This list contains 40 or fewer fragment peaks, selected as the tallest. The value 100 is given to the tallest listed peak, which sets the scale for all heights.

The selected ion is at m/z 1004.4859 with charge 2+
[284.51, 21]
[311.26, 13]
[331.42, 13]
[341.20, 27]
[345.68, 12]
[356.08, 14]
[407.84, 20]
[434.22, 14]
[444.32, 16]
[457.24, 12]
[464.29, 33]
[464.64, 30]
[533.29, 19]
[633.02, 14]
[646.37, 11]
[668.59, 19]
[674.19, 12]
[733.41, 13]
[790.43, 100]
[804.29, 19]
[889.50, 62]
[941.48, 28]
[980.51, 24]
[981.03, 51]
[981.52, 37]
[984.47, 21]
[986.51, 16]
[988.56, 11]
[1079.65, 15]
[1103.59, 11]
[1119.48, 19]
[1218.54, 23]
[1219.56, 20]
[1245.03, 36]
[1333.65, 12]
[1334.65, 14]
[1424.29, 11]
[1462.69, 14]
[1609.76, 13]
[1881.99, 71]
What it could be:
  VIGEFQ[+0.9840]DDDVVGSIVTDAK	98%
Modifications: deamidation on Q6; Chemical formula: C87H138N20O34; Monoisotopic mass: 2006.9684 Da; Error: -5.6 ppm; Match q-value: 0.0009; Organism: Bombyx mori; Neutral mass: 2006.957 Da
Ion assignments:
[284.51, 21] unassigned
[311.26, 13] unassigned
[331.42, 13] unassigned
[341.20, 27] unassigned
[345.68, 12] unassigned
[356.08, 14] unassigned
[407.84, 20] unassigned
[434.22, 14] y_4
[444.32, 16] unassigned
[457.24, 12] unassigned
[464.29, 33] unassigned
[464.64, 30] unassigned
[533.29, 19] y_5
[633.02, 14] unassigned
[646.37, 11] y_6
[668.59, 19] unassigned
[674.19, 12] unassigned
[733.41, 13] y_7
[790.43, 100] y_8
[804.29, 19] unassigned
[889.50, 62] y_9
[941.48, 28] unassigned
[980.51, 24] unassigned
[981.03, 51] unassigned
[981.52, 37] unassigned
[984.47, 21] unassigned
[986.51, 16] unassigned
[988.56, 11] y_10
[1079.65, 15] unassigned
[1103.59, 11] y_11
[1119.48, 19] b_10
[1218.54, 23] b_11
[1219.56, 20] unassigned
[1245.03, 36] unassigned
[1333.65, 12] y_13
[1334.65, 14] y_13 M+1
[1424.29, 11] unassigned
[1462.69, 14] y_14
[1609.76, 13] y_15
[1881.99, 71] unassigned

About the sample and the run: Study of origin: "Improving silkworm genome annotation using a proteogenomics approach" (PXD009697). Sample from Bombyx mori. Proteolytic enzyme: trypsin. Measured on LTQ Orbitrap.